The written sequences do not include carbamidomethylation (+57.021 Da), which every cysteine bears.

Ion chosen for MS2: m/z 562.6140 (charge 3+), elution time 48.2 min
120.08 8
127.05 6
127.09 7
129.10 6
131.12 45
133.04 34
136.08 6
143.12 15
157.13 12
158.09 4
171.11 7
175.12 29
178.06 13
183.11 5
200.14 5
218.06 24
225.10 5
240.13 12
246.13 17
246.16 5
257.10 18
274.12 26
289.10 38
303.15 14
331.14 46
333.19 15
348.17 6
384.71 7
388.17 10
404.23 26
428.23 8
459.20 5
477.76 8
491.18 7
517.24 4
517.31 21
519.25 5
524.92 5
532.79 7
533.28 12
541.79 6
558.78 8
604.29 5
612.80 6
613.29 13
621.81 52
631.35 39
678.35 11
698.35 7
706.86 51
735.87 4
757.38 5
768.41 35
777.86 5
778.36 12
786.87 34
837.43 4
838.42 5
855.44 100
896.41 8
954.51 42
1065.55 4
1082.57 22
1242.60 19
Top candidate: ICGICQVSHNLASAR
Estimated confidence: 99%
Chemical formula: C68H116N24O22S2
Theoretical neutral mass: 1684.8137 Da
Precursor mass error: +3.8 ppm
Share of listed intensity explained: 82%
Cleavages seen: 14 of 14
Residues whose order the peaks leave open: none
Labelled peaks:
175.12  y1
246.16  y2
333.19  y3
404.23  y4
517.31  y5
631.35  y6
768.41  y7
384.71  y7(2+)
855.44  y8
428.23  y8(2+)
954.51  y9
477.76  y9(2+)
1082.57  y10
541.79  y10(2+)
1242.60  y11
621.81  y11(2+)
678.35  y12(2+)
706.86  y13(2+)
786.87  y14(2+)
524.92  y14(3+)
274.12  b2
331.14  b3
158.09  y1-NH3
837.43  y8-H2O
838.42  y8-NH3
1065.55  y10-NH3
532.79  y10-H2O(2+)
533.28  y10-NH3(2+)
612.80  y11-H2O(2+)
613.29  y11-NH3(2+)
698.35  y13-NH3(2+)
777.86  y14-H2O(2+)
778.36  y14-NH3(2+)
246.13  a2
303.15  a3
143.12  internal-GI-CO
171.11  internal-GI
218.06  internal-CG
225.10  internal-SH
289.10  internal-CQ
388.17  internal-CQV
459.20  internal-GICQ
491.18  internal-CGIC
133.04  imm(C(cam))

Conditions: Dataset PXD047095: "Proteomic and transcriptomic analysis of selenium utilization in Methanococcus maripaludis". Species of origin: Methanococcus maripaludis. Sample conditions: strain: JJ (DSM 2067); genome: CP026606; material: cells; medium: McSe medium. The sample was digested using trypsin. For these measurements the instrument was Q Exactive and fragmentation was done by HCD.